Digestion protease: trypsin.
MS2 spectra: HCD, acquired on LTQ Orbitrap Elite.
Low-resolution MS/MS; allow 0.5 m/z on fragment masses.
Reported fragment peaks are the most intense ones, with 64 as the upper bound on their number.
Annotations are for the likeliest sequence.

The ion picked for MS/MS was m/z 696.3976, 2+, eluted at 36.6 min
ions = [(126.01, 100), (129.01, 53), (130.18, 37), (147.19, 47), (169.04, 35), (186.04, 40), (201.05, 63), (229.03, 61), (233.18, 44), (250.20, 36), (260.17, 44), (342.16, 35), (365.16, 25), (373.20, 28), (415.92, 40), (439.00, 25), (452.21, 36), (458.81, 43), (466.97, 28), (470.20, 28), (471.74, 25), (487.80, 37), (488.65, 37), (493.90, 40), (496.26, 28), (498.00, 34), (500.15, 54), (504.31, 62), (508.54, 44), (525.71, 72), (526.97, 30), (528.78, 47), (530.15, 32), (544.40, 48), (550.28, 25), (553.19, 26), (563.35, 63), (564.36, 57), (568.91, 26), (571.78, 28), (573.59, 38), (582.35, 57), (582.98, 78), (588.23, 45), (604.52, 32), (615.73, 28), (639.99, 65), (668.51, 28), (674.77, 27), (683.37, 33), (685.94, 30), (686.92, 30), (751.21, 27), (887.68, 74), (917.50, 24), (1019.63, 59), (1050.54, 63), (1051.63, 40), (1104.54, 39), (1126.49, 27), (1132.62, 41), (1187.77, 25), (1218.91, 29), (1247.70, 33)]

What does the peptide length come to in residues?
Length: 12 residues.

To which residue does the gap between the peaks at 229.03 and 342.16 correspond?
The residue matching the gap of 113.13 is leucine or isoleucine (L/I), residue mass 113.08.

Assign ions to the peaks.
y1 at 147.19, a2 at 201.05, b2 at 229.03, y2 at 260.17, b3 at 342.16, y3 at 373.20, y10++ at 582.35, y11++ at 639.99, y6-NH3 at 668.51, y8 at 887.68, b9 at 1019.63, y9 at 1050.54, y9 isotope at 1051.63, b10 at 1132.62

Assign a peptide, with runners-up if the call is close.
* IDLYSDRGVLLK 99%

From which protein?
Methyl-coenzyme M reductase subunit beta (mcrB, F4BXY4, Methanothrix soehngenii), residues 5 to 16.

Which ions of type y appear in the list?
y1, y2, y3, y8, y9, y10 and y11.

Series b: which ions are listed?
b2, b3, b9 and b10.

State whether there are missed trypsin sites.
No cut occurred after R7, so the count is 1.